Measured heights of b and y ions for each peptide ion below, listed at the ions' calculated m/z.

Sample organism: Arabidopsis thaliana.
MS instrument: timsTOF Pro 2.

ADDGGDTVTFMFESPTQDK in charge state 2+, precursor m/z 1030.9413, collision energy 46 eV
262.140 26 y2
302.098 9 b3
359.120 6 b4
390.198 19 y3
416.141 14 b5
491.246 7 y4
531.168 49 b6
588.299 100 y5
632.216 80 b7
675.331 94 y6
731.284 80 b8
804.373 61 y7
832.332 38 b9
951.442 76 y8
979.400 26 b10
1082.482 61 y9
1110.441 13 b11
1229.551 21 y10
1257.509 16 b12
1330.598 67 y11
1386.552 11 b13
1429.667 25 y12
1473.584 5 b14
1530.714 19 y13
1645.741 3 y14
1671.684 4 b16

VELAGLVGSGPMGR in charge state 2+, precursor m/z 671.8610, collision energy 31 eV
470.261 55 b5
661.309 28 y7
760.377 93 y8
873.461 68 y9
930.483 100 y10
1114.604 71 y12

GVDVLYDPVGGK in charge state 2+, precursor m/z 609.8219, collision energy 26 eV
272.124 100 b3
457.277 72 y5
572.304 30 y6
735.367 22 y7
848.451 35 y8
947.520 21 y9
1062.547 13 y10

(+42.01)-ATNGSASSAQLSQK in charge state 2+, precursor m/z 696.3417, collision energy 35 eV
362.203 100 y3
475.287 53 y4
603.346 82 y5
761.415 83 y7
848.447 65 y8
1063.538 88 y11
1177.581 71 y12

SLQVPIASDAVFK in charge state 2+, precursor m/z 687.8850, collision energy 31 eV
329.182 99 b3
464.287 100 y4
579.314 79 y5
666.346 66 y6
850.467 92 y8
947.520 94 y9
1046.588 99 y10

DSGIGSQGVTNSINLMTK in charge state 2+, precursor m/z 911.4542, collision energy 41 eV
248.160 63 y2
373.172 64 b4
379.201 100 y3
492.285 61 y4
517.225 80 b6
606.328 56 y5
645.284 59 b7
719.412 32 y6
801.374 46 b9
806.444 48 y7
920.487 40 y8
1021.535 61 y9
1120.603 57 y10
1177.625 35 y11
1305.683 24 y12
1449.737 26 y14

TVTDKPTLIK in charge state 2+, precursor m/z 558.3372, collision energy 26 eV
545.293 18 b5
571.381 86 y5
699.476 55 y6
743.393 48 b7
814.503 56 y7
856.477 100 b8
915.551 73 y8
969.562 76 b9
1014.619 47 y9